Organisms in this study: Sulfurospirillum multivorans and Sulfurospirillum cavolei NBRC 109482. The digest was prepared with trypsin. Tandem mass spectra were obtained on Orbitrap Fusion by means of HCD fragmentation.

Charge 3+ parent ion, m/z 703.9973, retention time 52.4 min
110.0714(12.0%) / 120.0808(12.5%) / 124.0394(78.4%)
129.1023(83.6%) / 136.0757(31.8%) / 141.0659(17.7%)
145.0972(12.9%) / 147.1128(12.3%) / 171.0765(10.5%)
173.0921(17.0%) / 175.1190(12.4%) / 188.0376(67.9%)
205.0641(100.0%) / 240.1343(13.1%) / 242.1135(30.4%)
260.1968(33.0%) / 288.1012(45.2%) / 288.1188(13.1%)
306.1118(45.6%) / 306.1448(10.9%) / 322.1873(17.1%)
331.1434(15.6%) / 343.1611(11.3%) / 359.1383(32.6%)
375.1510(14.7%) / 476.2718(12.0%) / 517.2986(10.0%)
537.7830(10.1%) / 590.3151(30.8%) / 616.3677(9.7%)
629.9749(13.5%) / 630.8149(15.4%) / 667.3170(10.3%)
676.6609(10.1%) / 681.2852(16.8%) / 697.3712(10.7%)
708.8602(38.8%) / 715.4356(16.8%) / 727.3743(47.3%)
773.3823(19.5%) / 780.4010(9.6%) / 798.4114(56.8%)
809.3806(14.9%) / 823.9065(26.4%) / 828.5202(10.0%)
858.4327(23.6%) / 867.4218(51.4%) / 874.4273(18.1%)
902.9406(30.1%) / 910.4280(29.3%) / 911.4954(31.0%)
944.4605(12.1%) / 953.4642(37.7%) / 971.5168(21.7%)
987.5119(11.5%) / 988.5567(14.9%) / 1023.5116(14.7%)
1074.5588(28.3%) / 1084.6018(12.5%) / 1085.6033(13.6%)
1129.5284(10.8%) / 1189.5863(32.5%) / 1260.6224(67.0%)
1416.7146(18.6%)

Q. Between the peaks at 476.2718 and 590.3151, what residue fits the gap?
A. The separation is 114.0433, consistent with asparagine (N) at residue mass 114.0429.

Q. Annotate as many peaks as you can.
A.
205.0641 b2
1260.6224 y11
798.4114 y7
867.4218 y16++
727.3743 y6
306.1118 b3
288.1012 b3-H2O
708.8602 y13++
953.4642 y18++
260.1968 y2
359.1383 b4-H2O
1189.5863 y10
136.0757 Imm-Y
911.4954 y8
590.3151 y5
242.1135 b3-CH4SO
902.9406 y17++
1074.5588 y9
823.9065 y15++
773.3823 y14++
1416.7146 y13
141.0659 b2-CH4SO
322.1873 internal LAH
173.0921 internal TA
630.8149 y11++
375.1510 internal STEG
288.1188 internal TEG
145.0972 internal TA-CO
944.4605 y18-H2O++
110.0714 Imm-H
476.2718 y4
343.1611 internal GVAD
537.7830 y9++
780.4010 y7-H2O

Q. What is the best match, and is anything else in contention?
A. GM[Oxidation]TASTEGVADYLAHNSEKL
How sure: 99%

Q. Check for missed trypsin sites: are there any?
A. The sequence shows 1: after K19.